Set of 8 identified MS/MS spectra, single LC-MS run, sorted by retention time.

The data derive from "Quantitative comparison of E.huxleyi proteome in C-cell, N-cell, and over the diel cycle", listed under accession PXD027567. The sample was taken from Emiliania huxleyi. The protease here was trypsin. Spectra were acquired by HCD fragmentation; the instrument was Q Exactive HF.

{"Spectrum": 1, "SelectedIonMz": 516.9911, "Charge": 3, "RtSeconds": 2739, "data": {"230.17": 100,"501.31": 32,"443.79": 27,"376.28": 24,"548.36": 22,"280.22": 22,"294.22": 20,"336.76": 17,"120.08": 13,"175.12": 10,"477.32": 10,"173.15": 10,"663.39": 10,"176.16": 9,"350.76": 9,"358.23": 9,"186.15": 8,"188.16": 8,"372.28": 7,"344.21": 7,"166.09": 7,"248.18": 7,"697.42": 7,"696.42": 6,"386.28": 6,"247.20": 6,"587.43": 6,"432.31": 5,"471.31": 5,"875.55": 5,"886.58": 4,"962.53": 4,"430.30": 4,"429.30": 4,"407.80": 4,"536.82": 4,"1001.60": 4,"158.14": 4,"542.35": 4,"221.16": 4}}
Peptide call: (+229.16)-K(+229.16)LADDATK(+229.16) (99%)
Formula: C60[13C]12H124N13[15N]3O20; Mass error: +1.5 ppm; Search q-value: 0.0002
Fragment matches: 230.17 whole tag, 294.22 b1++, 350.76 b2++, 376.28 y1, 386.28 b3++, 443.79 b4++, 477.32 y2, 501.31 b5++, 536.82 b6++, 548.36 y3, 587.43 b1, 663.39 y4, 886.58 b4, 962.53 y7, 1001.60 b5

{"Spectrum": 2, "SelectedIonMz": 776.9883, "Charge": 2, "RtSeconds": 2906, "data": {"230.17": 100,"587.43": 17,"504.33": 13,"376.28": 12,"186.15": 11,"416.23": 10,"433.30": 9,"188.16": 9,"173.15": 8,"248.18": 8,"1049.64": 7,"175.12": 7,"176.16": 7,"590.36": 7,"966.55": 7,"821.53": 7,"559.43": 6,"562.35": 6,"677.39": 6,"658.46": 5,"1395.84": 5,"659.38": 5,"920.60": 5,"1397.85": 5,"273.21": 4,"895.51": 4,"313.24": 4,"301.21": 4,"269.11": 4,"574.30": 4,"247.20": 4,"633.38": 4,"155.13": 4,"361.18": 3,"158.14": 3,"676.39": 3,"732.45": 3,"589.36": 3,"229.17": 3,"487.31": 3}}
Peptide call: (+229.16)-K(+229.16)AYVEAGK(+229.16) (99%)
Formula: C63[13C]12H124N13[15N]3O18; Mass error: +1.8 ppm; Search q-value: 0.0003
Fragment matches: 230.17 whole tag, 376.28 y1, 433.30 y2, 487.31 y3-NH3, 504.33 y3, 559.43 a1, 587.43 b1, 633.38 y4, 658.46 b2, 732.45 y5, 821.53 b3, 895.51 y6, 920.60 b4, 966.55 y7, 1049.64 b5

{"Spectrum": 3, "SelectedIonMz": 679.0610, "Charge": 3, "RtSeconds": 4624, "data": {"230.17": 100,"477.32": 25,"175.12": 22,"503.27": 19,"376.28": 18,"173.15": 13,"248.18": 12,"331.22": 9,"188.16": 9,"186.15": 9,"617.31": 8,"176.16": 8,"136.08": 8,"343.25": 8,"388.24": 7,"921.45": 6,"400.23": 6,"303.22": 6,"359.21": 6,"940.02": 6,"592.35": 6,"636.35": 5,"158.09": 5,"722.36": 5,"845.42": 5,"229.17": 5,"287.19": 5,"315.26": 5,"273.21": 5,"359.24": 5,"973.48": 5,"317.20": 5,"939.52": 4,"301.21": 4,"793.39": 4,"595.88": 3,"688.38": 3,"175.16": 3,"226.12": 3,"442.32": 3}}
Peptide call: (+229.16)-TGDNVEQIK(+229.16)DTK(+229.16) (99%)
Formula: C79[13C]12H154N19[15N]3O29; Mass error: +2.3 ppm; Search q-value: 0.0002
Fragment matches: 230.17 whole tag, 303.22 a1, 331.22 b1, 376.28 y1, 388.24 b2, 477.32 y2, 503.27 b3, 592.35 y3, 595.88 y6++, 617.31 b4, 845.42 b6, 973.48 b7
Another precursor seems to contribute: (+229.16)-ESFEAQYVR/2 at m/z 679.35, with 175.12 y1, 636.35 y5, 722.36 b4, 793.39 b5, 921.45 b6

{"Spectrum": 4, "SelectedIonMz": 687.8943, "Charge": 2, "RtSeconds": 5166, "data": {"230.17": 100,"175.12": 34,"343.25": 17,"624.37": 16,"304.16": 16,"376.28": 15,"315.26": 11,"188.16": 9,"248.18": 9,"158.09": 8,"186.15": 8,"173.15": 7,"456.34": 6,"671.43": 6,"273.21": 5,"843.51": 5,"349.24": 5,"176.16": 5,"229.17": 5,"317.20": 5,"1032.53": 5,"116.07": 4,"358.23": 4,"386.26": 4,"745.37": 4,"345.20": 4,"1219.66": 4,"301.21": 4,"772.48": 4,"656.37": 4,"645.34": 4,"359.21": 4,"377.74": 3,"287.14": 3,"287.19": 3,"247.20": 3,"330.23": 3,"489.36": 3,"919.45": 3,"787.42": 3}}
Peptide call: (+229.16)-LLTNTAVEER (99%)
Formula: C56[13C]4H104N15[15N]O20; Mass error: +1.7 ppm; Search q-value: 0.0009
Fragment matches: 158.09 y1-NH3, 175.12 y1, 230.17 whole tag, 287.14 y2-NH3, 304.16 y2, 315.26 a1, 343.25 b1, 456.34 b2, 671.43 b4, 772.48 b5, 843.51 b6, 919.45 y8, 1032.53 y9

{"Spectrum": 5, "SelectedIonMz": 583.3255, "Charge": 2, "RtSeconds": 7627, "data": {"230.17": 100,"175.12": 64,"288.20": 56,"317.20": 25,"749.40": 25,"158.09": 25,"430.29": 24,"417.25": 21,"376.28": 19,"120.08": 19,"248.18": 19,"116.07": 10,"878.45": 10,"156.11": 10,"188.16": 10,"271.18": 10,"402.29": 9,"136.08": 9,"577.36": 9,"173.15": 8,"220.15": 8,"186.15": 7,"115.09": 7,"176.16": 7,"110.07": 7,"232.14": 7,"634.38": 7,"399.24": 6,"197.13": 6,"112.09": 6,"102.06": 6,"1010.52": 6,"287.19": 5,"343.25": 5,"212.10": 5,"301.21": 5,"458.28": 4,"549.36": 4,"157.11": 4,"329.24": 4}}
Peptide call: (+229.16)-SLFGDELR (99%)
Formula: C49[13C]4H85N12[15N]O16; Mass error: +1.9 ppm; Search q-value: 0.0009
Fragment matches: 102.06 immonium E, 112.09 immonium R-NH3, 120.08 immonium F, 157.11 y1-H2O, 158.09 y1-NH3, 175.12 y1, 230.17 whole tag, 271.18 y2-NH3, 288.20 y2, 317.20 b1, 399.24 y3-H2O, 402.29 a2, 417.25 y3, 430.29 b2, 549.36 a3, 577.36 b3, 634.38 b4, 749.40 b5, 878.45 b6

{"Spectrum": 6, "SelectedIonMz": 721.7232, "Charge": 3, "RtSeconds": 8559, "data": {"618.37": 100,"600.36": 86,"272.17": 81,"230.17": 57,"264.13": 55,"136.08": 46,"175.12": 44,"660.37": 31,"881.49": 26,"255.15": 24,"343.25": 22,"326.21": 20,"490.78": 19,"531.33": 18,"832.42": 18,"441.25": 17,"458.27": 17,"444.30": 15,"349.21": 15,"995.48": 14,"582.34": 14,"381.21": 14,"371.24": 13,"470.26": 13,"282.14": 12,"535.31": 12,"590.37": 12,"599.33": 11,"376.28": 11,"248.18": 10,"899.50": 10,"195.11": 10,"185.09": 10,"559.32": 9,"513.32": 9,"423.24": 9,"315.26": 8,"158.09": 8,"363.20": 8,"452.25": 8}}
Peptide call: (+229.16)-ITSSPPSVAVYGDTTSVPR (99%)
Formula: C92[13C]4H156N23[15N]O32; Mass error: +2.6 ppm; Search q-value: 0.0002
Fragment matches: 136.08 immonium Y, 158.09 y1-NH3, 175.12 y1, 185.09 int. SP, 195.11 int. PP, 230.17 whole tag, 255.15 y2-NH3, 264.13 int. SPP-H2O, 272.17 y2, 282.14 int. SPP, 315.26 a1, 343.25 b1, 371.24 y3, 381.21 int. PPSV, 441.25 y4-NH3, 444.30 b2, 452.25 int. PPSVA, 458.27 y4, 513.32 b3-H2O, 531.33 b3, 559.32 y5, 590.37 a4, 600.36 b4-H2O, 618.37 b4, 660.37 y6, 832.42 y8, 881.49 b7-H2O, 899.50 b7, 995.48 y9

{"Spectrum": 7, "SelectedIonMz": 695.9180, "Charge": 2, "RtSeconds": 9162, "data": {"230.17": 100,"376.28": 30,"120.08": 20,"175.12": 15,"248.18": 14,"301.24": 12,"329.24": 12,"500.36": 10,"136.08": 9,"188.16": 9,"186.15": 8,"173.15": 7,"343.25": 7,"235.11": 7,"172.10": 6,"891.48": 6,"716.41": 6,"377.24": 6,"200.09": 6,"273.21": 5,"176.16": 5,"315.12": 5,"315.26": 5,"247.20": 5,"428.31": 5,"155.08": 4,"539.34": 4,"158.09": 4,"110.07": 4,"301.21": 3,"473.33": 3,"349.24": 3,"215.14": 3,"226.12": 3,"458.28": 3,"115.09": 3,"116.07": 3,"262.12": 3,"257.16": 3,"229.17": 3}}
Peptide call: (+229.16)-VVQGYDLIVR (90%)
Formula: C61[13C]4H108N15[15N]O17; Mass error: +2.3 ppm; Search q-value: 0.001
Fragment matches: 136.08 immonium Y, 158.09 y1-NH3, 175.12 y1, 230.17 whole tag, 257.16 y2-NH3, 301.24 a1, 329.24 b1, 428.31 b2, 500.36 y4, 539.34 b3-NH3, 891.48 b6

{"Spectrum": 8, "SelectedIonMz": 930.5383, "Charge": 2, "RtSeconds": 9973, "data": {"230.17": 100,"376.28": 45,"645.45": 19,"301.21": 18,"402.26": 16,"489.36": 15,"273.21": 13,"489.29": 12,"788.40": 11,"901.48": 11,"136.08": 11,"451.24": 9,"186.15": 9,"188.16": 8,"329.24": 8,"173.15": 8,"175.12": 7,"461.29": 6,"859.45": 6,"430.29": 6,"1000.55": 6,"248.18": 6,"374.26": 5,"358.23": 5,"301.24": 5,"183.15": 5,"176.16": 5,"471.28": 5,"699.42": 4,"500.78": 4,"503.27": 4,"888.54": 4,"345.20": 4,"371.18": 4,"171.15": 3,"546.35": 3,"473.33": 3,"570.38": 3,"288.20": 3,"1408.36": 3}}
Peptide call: (+229.16)-ATSPLC(+57.02)IGADGVIK(+229.16) (99%)
Formula: C76[13C]8H144N18[15N]2O24S; Mass error: +1.5 ppm; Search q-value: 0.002
Fragment matches: 230.17 whole tag, 273.21 a1, 301.21 b1, 371.18 int. PLC(+57.02), 374.26 a2, 376.28 y1, 402.26 b2, 461.29 a3, 471.28 b3-H2O, 489.29 b3, 489.36 y2, 645.45 y4, 699.42 b5, 859.45 b6, 888.54 y7